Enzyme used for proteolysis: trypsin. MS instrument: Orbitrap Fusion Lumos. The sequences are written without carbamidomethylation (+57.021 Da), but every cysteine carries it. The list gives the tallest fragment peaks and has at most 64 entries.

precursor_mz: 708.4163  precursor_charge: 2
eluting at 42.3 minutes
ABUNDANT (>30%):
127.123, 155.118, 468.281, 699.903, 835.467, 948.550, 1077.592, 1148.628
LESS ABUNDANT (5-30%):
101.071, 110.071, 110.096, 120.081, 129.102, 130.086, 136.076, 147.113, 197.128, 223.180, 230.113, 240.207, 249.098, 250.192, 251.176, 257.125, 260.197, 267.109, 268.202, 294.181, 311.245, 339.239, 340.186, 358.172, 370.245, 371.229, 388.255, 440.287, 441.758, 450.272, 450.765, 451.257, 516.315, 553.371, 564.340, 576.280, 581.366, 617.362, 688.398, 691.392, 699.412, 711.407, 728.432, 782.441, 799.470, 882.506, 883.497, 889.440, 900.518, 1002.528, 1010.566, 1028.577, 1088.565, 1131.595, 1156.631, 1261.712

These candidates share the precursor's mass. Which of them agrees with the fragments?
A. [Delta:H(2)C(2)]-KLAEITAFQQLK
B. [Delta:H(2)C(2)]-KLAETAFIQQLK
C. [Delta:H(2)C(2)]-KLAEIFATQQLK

Answer: C

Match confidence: 0.90
Ions assigned: 101.071 [imm Q]; 120.081 [imm F]; 127.123 [a1]; 129.102 [y1-H2O]; 130.086 [y1-NH3]; 147.113 [y1]; 155.118 [b1]; 230.113 [internal-TQ]; 240.207 [a2]; 250.192 [b2-H2O]; 251.176 [b2-NH3]; 257.125 [internal-QQ]; 260.197 [y2]; 268.202 [b2]; 311.245 [a3]; 339.239 [b3]; 358.172 [internal-TQQ]; 370.245 [y3-H2O]; 371.229 [y3-NH3]; 388.255 [y3]; 440.287 [a4]; 441.758 [b8-H2O++]; 450.272 [b4-H2O]; 450.765 [b8++]; 451.257 [b4-NH3]; 468.281 [b4]; 516.315 [y4]; 553.371 [a5]; 564.340 [b5-NH3]; 581.366 [b5]; 617.362 [y5]; 688.398 [y6]; 699.412 [precursor-H2O++]; 699.903 [precursor-NH3++]; 711.407 [b6-NH3]; 728.432 [b6]; 782.441 [b7-NH3]; 799.470 [b7]; 835.467 [y7]; 882.506 [b8-H2O]; 883.497 [b8-NH3]; 900.518 [b8]; 948.550 [y8]; 1010.566 [b9-H2O]; 1028.577 [b9]; 1077.592 [y9]; 1131.595 [y10-NH3]; 1148.628 [y10]; 1156.631 [b10]; 1261.712 [y11]